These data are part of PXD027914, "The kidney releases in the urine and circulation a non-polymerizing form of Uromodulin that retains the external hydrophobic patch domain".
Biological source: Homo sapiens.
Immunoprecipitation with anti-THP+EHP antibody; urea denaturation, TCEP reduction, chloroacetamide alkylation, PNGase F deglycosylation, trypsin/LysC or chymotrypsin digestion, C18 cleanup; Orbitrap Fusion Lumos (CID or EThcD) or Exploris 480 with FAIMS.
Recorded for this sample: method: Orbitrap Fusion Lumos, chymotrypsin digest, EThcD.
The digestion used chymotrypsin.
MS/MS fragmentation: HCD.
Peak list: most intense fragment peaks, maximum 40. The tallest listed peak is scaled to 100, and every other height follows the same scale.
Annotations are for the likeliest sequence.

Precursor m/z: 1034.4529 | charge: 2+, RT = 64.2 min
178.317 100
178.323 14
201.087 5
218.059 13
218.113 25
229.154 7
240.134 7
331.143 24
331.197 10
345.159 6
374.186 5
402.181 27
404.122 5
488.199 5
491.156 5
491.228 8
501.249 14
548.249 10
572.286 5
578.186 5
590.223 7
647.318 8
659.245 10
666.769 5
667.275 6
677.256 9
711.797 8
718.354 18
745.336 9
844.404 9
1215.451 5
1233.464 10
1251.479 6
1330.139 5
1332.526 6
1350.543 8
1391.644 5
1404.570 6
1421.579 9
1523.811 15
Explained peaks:
  218.113 y2
  331.197 y3
  491.228 y4
  548.249 y5
  647.318 y6
  718.354 y7
  1391.644 y14
  590.223 b5
  677.256 b6
  1251.479 b12
  1350.543 b13
  1421.579 b14
  201.087 y2-NH3
  659.245 b6-H2O
  1233.464 b12-H2O
  1332.526 b13-H2O
  331.143 int. GC[Carbamidomethyl]L
  345.159 int. C[Carbamidomethyl]LA
  402.181 int. GC[Carbamidomethyl]LA
  404.122 int. C[Carbamidomethyl]EN
  488.199 int. PSDTS
  491.156 int. SC[Carbamidomethyl]EN
Sequence: VSC[Carbamidomethyl]ENSPSDTSSVAVGC[Carbamidomethyl]LAQ
P(correct): 90%
Modifications: carbamidomethylation on C3 and carbamidomethylation on C17 | Error: +1.3 ppm | Share of listed intensity explained: 49% | Bond coverage: 9 of 19 | From protein: Immunoglobulin heavy constant mu (IGHM, P01871) | Residues: 12-31 | Organism: Homo sapiens | Measured neutral mass: 2066.891 Da | Peptide ends: one end was not made by the enzyme | Order not shown by the fragments: V1-N5, P7-S12, A19-Q20